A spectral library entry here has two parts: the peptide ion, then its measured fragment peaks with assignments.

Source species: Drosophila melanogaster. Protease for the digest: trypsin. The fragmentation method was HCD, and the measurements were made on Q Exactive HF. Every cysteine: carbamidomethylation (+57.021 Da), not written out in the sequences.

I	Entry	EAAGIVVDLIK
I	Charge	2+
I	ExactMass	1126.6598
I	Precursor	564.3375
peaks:
mz 928.576; RelativeIntensity 6
mz 927.584; RelativeIntensity 25; id y9
mz 856.546; RelativeIntensity 30; id y8
mz 769.489; RelativeIntensity 6
mz 686.444; RelativeIntensity 100; id y6
mz 587.372; RelativeIntensity 55; id y5
mz 540.339; RelativeIntensity 6
mz 488.308; RelativeIntensity 21; id y4
mz 451.237; RelativeIntensity 7
mz 441.270; RelativeIntensity 7; id VDLI internal
mz 427.253; RelativeIntensity 27; id IVVD internal
mz 423.434; RelativeIntensity 11
mz 423.375; RelativeIntensity 8
mz 414.235; RelativeIntensity 9
mz 399.263; RelativeIntensity 6
mz 396.224; RelativeIntensity 33
mz 373.281; RelativeIntensity 18; id y3
mz 341.218; RelativeIntensity 8; id AGIV internal
mz 329.143; RelativeIntensity 7; id b4
mz 328.188; RelativeIntensity 17; id VDL internal
mz 321.125; RelativeIntensity 7
mz 314.170; RelativeIntensity 30; id VVD internal
mz 311.135; RelativeIntensity 40; id b4-18
mz 311.099; RelativeIntensity 4
mz 303.169; RelativeIntensity 6
mz 293.130; RelativeIntensity 5
mz 289.191; RelativeIntensity 18
mz 283.139; RelativeIntensity 10
mz 273.997; RelativeIntensity 6
mz 273.724; RelativeIntensity 5
mz 260.197; RelativeIntensity 22; id y2
mz 254.113; RelativeIntensity 35; id b3-18
mz 253.191; RelativeIntensity 8
mz 229.118; RelativeIntensity 7; id DL internal
mz 226.119; RelativeIntensity 22
mz 219.066; RelativeIntensity 57
mz 219.038; RelativeIntensity 47
mz 215.139; RelativeIntensity 6
mz 214.152; RelativeIntensity 5
mz 201.123; RelativeIntensity 18; id DL-28 internal
mz 201.087; RelativeIntensity 28; id b2
mz 199.181; RelativeIntensity 6
mz 187.144; RelativeIntensity 6
mz 185.165; RelativeIntensity 6
mz 183.076; RelativeIntensity 22; id b2-18
mz 175.119; RelativeIntensity 10
mz 173.092; RelativeIntensity 45; id a2
mz 172.769; RelativeIntensity 5
mz 171.113; RelativeIntensity 5; id GI internal
mz 162.102; RelativeIntensity 9
mz 155.082; RelativeIntensity 33
mz 147.112; RelativeIntensity 27; id y1
mz 143.118; RelativeIntensity 38; id GI-28 internal
mz 136.076; RelativeIntensity 45
mz 130.087; RelativeIntensity 9; id y1-17
mz 129.102; RelativeIntensity 11; id y1-18
mz 126.213; RelativeIntensity 6
mz 126.163; RelativeIntensity 5
mz 126.149; RelativeIntensity 5
mz 119.690; RelativeIntensity 7
mz 110.071; RelativeIntensity 22
mz 102.055; RelativeIntensity 19; id a1
mz 86.097; RelativeIntensity 97; id L/I immonium
mz 84.082; RelativeIntensity 8; id K-17 immonium
//
Probability correct: 0.99

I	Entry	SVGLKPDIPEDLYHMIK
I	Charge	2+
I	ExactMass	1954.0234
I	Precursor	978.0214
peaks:
mz 1598.831; RelativeIntensity 7; id y13
mz 1470.731; RelativeIntensity 100; id y12
mz 1452.715; RelativeIntensity 9; id y12-18
mz 1428.755; RelativeIntensity 5
mz 1427.734; RelativeIntensity 11; id b13
mz 1373.689; RelativeIntensity 4; id y11
mz 1325.621; RelativeIntensity 9
mz 1324.635; RelativeIntensity 14
mz 1294.637; RelativeIntensity 4
mz 1294.155; RelativeIntensity 7
mz 1258.634; RelativeIntensity 18; id y10
mz 1211.549; RelativeIntensity 17
mz 1168.609; RelativeIntensity 4
mz 1151.581; RelativeIntensity 4; id b11
mz 1145.571; RelativeIntensity 42; id y9
mz 1080.498; RelativeIntensity 10
mz 1071.535; RelativeIntensity 3
mz 1040.547; RelativeIntensity 4
mz 999.453; RelativeIntensity 8
mz 969.990; RelativeIntensity 4
mz 968.489; RelativeIntensity 3
mz 904.972; RelativeIntensity 4; id b16(2+)
mz 903.484; RelativeIntensity 4
mz 887.365; RelativeIntensity 3
mz 886.382; RelativeIntensity 4
mz 848.929; RelativeIntensity 9
mz 848.426; RelativeIntensity 4; id b15(2+)
mz 834.470; RelativeIntensity 14
mz 810.467; RelativeIntensity 11; id b8
mz 804.442; RelativeIntensity 12; id y6
mz 799.922; RelativeIntensity 8; id y13(2+)
mz 783.405; RelativeIntensity 16; id b14(2+) M+1
mz 782.906; RelativeIntensity 15; id b14(2+)
mz 755.347; RelativeIntensity 8
mz 738.389; RelativeIntensity 3
mz 698.377; RelativeIntensity 3
mz 691.360; RelativeIntensity 4; id y5
mz 624.376; RelativeIntensity 4
mz 618.284; RelativeIntensity 3
mz 600.319; RelativeIntensity 3
mz 528.295; RelativeIntensity 14; id y4
mz 454.269; RelativeIntensity 5; id b9(2+)
mz 391.237; RelativeIntensity 8; id y3
mz 358.160; RelativeIntensity 10; id EDL internal
mz 357.214; RelativeIntensity 21; id b4
mz 329.218; RelativeIntensity 36; id a4
mz 299.205; RelativeIntensity 4
mz 269.106; RelativeIntensity 3; id HM internal
mz 261.125; RelativeIntensity 3
mz 260.197; RelativeIntensity 3; id y2
mz 244.129; RelativeIntensity 83; id b3
mz 242.186; RelativeIntensity 9; id y2-18
mz 242.151; RelativeIntensity 3
mz 229.118; RelativeIntensity 3; id DI internal
mz 220.009; RelativeIntensity 16
mz 219.983; RelativeIntensity 16
mz 219.968; RelativeIntensity 3
mz 213.087; RelativeIntensity 3; id PD internal
mz 201.123; RelativeIntensity 4; id DI-28 internal
mz 187.108; RelativeIntensity 15; id b2
mz 175.119; RelativeIntensity 9
mz 159.113; RelativeIntensity 17; id a2
mz 147.113; RelativeIntensity 3; id y1
mz 136.076; RelativeIntensity 4; id Y immonium
//
Probability correct: 0.99

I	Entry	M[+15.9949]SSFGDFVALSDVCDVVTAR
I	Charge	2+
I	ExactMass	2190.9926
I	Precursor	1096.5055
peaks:
mz 1870.908; RelativeIntensity 8; id y17
mz 1724.782; RelativeIntensity 17
mz 1723.799; RelativeIntensity 10; id y16
mz 1703.998; RelativeIntensity 13
mz 1703.382; RelativeIntensity 30
mz 1702.933; RelativeIntensity 8
mz 1552.772; RelativeIntensity 8
mz 1551.803; RelativeIntensity 10; id y14
mz 1405.725; RelativeIntensity 23
mz 1404.702; RelativeIntensity 37; id y13
mz 1305.650; RelativeIntensity 100; id y12
mz 1284.590; RelativeIntensity 5
mz 1269.644; RelativeIntensity 6
mz 1235.621; RelativeIntensity 24
mz 1234.603; RelativeIntensity 55; id y11
mz 1131.840; RelativeIntensity 5
mz 1121.526; RelativeIntensity 68; id y10
mz 1065.517; RelativeIntensity 10
mz 1034.495; RelativeIntensity 26; id y9
mz 1032.994; RelativeIntensity 5
mz 974.470; RelativeIntensity 7
mz 919.470; RelativeIntensity 26; id y8
mz 820.395; RelativeIntensity 9; id y7
mz 641.216; RelativeIntensity 6; id b6
mz 617.284; RelativeIntensity 5
mz 578.263; RelativeIntensity 6
mz 545.335; RelativeIntensity 15; id y5
mz 446.272; RelativeIntensity 7; id y4
mz 425.949; RelativeIntensity 6
mz 425.800; RelativeIntensity 6
mz 347.203; RelativeIntensity 11; id y3
mz 320.124; RelativeIntensity 5; id FGD internal
mz 304.095; RelativeIntensity 9; id b3-18
mz 274.291; RelativeIntensity 6
mz 246.337; RelativeIntensity 4
mz 235.074; RelativeIntensity 30; id b2
mz 175.118; RelativeIntensity 10; id y1
mz 164.722; RelativeIntensity 5
mz 164.471; RelativeIntensity 4
mz 154.271; RelativeIntensity 6
//
Probability correct: 0.99

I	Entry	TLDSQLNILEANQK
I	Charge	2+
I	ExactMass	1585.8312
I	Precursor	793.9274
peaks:
mz 1372.723; RelativeIntensity 20; id y12
mz 1257.680; RelativeIntensity 5; id y11
mz 1244.633; RelativeIntensity 4
mz 1170.655; RelativeIntensity 4; id y10
mz 1113.605; RelativeIntensity 13
mz 1112.613; RelativeIntensity 9
mz 1089.575; RelativeIntensity 4
mz 1043.612; RelativeIntensity 15
mz 1042.588; RelativeIntensity 22; id y9
mz 1001.539; RelativeIntensity 7
mz 999.526; RelativeIntensity 34
mz 931.514; RelativeIntensity 4
mz 930.498; RelativeIntensity 15
mz 929.513; RelativeIntensity 34; id y8
mz 912.469; RelativeIntensity 4; id y8-17
mz 898.473; RelativeIntensity 11
mz 815.461; RelativeIntensity 12; id y7
mz 799.411; RelativeIntensity 19
mz 702.379; RelativeIntensity 34; id y6
mz 698.366; RelativeIntensity 3
mz 671.339; RelativeIntensity 4
mz 589.296; RelativeIntensity 23; id y5
mz 585.274; RelativeIntensity 9
mz 571.288; RelativeIntensity 4; id y5-18
mz 527.248; RelativeIntensity 9; id b5-18
mz 474.199; RelativeIntensity 4
mz 460.253; RelativeIntensity 24; id y4
mz 444.207; RelativeIntensity 4; id LDSQ internal
mz 443.226; RelativeIntensity 3; id y4-17
mz 434.227; RelativeIntensity 3
mz 426.200; RelativeIntensity 8
mz 398.202; RelativeIntensity 7
mz 389.216; RelativeIntensity 17; id y3
mz 380.194; RelativeIntensity 3
mz 372.190; RelativeIntensity 4; id y3-17
mz 355.164; RelativeIntensity 3
mz 343.162; RelativeIntensity 24
mz 341.220; RelativeIntensity 4; id LNI internal
mz 331.126; RelativeIntensity 4; id DSQ internal
mz 330.167; RelativeIntensity 14; id b3
mz 325.150; RelativeIntensity 22
mz 313.114; RelativeIntensity 4; id DSQ-18 internal
mz 312.180; RelativeIntensity 47
mz 302.755; RelativeIntensity 3
mz 275.173; RelativeIntensity 3; id y2
mz 259.092; RelativeIntensity 4
mz 258.145; RelativeIntensity 8; id y2-17
mz 246.091; RelativeIntensity 5
mz 243.110; RelativeIntensity 3; id NQ internal
mz 229.118; RelativeIntensity 4
mz 228.134; RelativeIntensity 5; id LN internal
mz 218.097; RelativeIntensity 3
mz 216.098; RelativeIntensity 8; id SQ internal
mz 215.139; RelativeIntensity 26; id b2
mz 211.108; RelativeIntensity 3
mz 203.068; RelativeIntensity 7; id DS internal
mz 201.125; RelativeIntensity 15
mz 187.144; RelativeIntensity 100; id a2
mz 183.114; RelativeIntensity 10
mz 175.119; RelativeIntensity 10
mz 147.113; RelativeIntensity 5; id y1
mz 143.118; RelativeIntensity 3
mz 129.103; RelativeIntensity 4; id y1-18
mz 110.072; RelativeIntensity 4
//
Probability correct: 0.99